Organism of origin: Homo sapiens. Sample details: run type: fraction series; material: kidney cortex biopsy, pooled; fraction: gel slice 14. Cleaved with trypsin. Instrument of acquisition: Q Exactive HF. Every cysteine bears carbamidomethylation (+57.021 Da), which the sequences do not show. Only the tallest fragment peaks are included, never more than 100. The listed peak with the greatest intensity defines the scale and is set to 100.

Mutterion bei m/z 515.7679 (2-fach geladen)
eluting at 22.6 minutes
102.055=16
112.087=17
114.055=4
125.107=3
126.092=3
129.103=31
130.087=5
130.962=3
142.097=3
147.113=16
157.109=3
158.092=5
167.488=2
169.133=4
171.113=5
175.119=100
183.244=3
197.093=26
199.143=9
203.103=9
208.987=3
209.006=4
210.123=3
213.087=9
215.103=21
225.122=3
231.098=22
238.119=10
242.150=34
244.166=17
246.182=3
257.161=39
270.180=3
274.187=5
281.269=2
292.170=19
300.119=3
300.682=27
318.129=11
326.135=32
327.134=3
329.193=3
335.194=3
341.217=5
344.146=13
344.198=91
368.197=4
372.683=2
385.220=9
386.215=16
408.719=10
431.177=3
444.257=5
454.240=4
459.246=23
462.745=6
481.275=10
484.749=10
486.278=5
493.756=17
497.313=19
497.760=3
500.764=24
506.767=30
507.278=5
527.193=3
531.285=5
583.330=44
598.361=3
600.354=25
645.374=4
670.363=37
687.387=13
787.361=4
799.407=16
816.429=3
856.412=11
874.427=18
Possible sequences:
1) [Acetyl]-ATESPATRR - near certain
Elemental formula: C41H71N15O16 | Theoretical neutral mass: 1029.5203 Da | Bond coverage: 5 of 8 | Taxon: Homo sapiens | Measured neutral mass: 1029.521 Da | Order not fixed by the main ion series: P5-R8
Matched peaks:
| m/z | ion |
|---|---|
| 102.055 | imm. E |
| 112.087 | imm. R-NH3 |
| 114.055 | b1 |
| 157.109 | y1-H2O |
| 158.092 | y1-NH3 |
| 175.119 | y1 |
| 197.093 | b2-H2O |
| 203.103 | int. TE-CO |
| 213.087 | int. TE-H2O |
| 215.103 | b2 |
| 231.098 | int. TE |
| 292.170 | y5-NH3(2+) |
| 300.119 | int. TES-H2O |
| 300.682 | y5(2+) |
| 318.129 | int. TES |
| 326.135 | b3-H2O |
| 329.193 | int. ATR |
| 335.194 | y6-H2O(2+) |
| 344.146 | b3 |
| 344.198 | y6(2+) |
| 408.719 | y7(2+) |
| 431.177 | b4 |
| 459.246 | y8(2+) |
| 486.278 | y4-NH3 |
| 506.767 | precursor-H2O(2+) |
| 583.330 | y5-NH3 |
| 600.354 | y5 |
| 670.363 | y6-NH3 |
| 687.387 | y6 |
| 799.407 | y7-NH3 |
| 816.429 | y7 |
| 856.412 | b8 |